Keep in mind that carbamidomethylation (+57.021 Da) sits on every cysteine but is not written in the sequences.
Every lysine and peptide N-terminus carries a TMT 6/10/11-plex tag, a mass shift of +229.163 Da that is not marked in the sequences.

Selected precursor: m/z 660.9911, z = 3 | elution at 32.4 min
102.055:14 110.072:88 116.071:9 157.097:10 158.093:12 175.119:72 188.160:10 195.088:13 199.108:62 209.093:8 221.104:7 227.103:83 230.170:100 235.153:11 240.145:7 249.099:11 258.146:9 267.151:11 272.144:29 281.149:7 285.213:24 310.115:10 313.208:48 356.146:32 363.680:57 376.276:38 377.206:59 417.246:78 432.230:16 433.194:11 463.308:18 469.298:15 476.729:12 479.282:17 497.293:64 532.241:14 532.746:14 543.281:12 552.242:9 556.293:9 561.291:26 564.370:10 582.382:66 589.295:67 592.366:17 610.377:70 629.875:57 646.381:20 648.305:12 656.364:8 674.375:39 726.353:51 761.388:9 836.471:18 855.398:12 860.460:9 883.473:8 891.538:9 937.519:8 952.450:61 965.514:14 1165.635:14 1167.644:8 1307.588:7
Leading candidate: M(+15.99)PSIPEEPEHGDLER
Confidence: near certain
Other candidates: n/a
Theoretical neutral mass: 1979.9461 Da; Explained intensity: 59%; Cleavages seen: 9 of 14; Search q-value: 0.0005; Protein: Striated muscle-specific serine/threonine-protein kinase (Speg, Q62407); Residues: 1175-1189; Protein's organism: Mus musculus; Observed mass: 1979.951 Da; Order not shown by the fragments: P2-S3, P5-E7, G11-D12, L13-E14
Fragment matches:
230.170	whole tag
110.072	immonium H
417.246	y3
175.119	y1
610.377	b4-CH4SO
589.295	y5
497.293	b3-CH4SO
952.450	y8
377.206	b1
363.680	y6++
726.353	y6
674.375	b4
356.146	int(PEE)
561.291	b3
646.381	a4
836.471	b6-CH4SO
532.746	y9-H2O++ isotope
102.055	immonium E
532.241	y9-H2O++
965.514	b7-CH4SO
476.729	y8++
855.398	y7
158.093	y1-NH3
543.281	b3-H2O
310.115	int(HGD)
656.364	b4-H2O
1307.588	y11

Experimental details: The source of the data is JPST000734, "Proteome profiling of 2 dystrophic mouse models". The analysed material came from Mus musculus. Experimental condition: strain: C57BL/6 background; material: tibialis anterior muscle; health: mixed: healthy and Duchenne muscular dystrophy models; time: 16 weeks of age; multiplexed genotypes: wild type, mdx, mdx52 (3 mice each); fraction: IEF fraction 34. Peptides were generated by digestion with trypsin. Acquired on Q Exactive with HCD.